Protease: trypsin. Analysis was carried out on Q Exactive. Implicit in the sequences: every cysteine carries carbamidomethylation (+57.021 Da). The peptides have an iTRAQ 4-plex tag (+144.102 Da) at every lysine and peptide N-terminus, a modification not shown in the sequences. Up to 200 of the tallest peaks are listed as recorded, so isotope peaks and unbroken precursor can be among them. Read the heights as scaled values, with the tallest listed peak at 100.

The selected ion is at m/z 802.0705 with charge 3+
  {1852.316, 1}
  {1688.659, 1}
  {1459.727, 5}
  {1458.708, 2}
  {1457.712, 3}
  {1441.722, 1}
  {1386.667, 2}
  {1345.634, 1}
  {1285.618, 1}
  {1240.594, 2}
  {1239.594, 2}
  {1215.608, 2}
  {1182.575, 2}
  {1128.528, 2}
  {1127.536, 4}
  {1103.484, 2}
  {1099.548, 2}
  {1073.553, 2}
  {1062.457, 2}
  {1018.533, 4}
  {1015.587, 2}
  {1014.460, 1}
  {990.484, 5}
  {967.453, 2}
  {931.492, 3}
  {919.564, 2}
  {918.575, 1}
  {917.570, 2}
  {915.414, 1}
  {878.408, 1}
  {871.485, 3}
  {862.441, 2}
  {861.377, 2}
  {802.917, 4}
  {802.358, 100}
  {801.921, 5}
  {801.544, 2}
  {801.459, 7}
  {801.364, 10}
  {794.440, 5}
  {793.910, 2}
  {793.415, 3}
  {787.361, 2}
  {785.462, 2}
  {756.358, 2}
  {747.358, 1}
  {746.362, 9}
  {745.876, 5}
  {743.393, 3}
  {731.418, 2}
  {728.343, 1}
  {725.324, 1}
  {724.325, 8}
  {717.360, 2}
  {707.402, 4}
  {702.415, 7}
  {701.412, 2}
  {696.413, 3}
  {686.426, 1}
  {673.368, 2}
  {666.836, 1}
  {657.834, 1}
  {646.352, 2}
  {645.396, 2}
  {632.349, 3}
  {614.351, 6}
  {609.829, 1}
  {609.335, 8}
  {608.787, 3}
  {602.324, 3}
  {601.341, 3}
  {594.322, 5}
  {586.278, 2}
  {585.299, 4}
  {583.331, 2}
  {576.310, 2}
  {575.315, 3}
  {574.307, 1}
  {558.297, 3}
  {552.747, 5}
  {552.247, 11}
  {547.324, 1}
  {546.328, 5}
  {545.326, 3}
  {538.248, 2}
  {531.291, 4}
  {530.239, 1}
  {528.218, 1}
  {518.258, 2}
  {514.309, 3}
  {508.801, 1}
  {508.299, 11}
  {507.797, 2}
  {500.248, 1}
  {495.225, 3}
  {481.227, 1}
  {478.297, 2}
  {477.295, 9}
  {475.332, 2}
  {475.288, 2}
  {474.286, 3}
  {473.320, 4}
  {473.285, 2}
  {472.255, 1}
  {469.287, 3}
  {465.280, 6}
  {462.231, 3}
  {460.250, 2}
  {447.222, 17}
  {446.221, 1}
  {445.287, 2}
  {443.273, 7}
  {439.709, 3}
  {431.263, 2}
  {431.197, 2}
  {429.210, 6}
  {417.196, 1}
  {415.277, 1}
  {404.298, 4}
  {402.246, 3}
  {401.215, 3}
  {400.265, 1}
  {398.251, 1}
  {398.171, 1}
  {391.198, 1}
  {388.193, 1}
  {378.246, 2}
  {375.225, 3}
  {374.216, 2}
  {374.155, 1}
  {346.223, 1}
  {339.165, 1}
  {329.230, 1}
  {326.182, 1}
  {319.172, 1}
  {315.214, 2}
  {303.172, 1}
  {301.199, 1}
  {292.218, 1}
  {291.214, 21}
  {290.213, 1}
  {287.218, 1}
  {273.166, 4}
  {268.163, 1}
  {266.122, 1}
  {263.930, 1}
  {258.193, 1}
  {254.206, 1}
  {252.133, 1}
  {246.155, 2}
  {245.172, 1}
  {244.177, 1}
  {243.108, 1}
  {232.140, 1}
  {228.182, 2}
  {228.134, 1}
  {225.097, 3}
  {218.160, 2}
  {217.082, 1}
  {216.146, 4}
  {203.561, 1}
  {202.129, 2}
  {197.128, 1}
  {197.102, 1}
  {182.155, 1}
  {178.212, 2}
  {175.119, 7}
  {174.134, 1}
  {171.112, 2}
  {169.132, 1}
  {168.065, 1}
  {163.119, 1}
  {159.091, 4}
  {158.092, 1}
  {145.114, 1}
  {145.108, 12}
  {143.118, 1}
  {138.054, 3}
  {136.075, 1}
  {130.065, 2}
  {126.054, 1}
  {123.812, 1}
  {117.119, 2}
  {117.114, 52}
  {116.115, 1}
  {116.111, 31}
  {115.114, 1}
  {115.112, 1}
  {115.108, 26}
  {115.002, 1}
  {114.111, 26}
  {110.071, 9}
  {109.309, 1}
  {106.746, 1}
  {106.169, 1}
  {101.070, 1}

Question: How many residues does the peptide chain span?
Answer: Length: 19 residues.

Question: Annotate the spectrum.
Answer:
291.214 y1
378.246 y2
465.280 y3
594.322 y4
707.402 y5
794.440 y6
931.492 y7
1018.533 y8
246.155 b1
462.231 b3
724.325 b5
861.377 b6
431.197 b6^2
495.225 b7^2
1103.484 b8
552.247 b8^2
608.787 b9^2
1386.667 b11
576.310 y4-H2O
728.343 b12-H2O^2
218.160 a1
417.196 int SLES
528.218 int FDHQ
101.070 immonium Q
110.071 immonium H
145.108 intact tag
114.111 tag reporter
115.108 tag reporter
115.112 tag reporter
115.114 tag reporter
116.111 tag reporter
116.115 tag reporter
117.114 tag reporter
117.119 tag reporter
292.218 y1+i
552.747 b8^2+i
725.324 b5+i

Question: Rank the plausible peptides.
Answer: TSEFDHQNLAVSHSLESSK (99%)

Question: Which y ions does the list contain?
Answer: y1, y2, y3, y4, y5, y6, y7 and y8.

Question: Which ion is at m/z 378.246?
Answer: m/z 378.246 is assigned as y2, that is, the last 2 residues (SK), charge 1+.

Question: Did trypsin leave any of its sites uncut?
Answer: No, none.

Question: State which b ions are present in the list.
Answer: b1, b3, b5, b6, b7, b8, b9 and b11.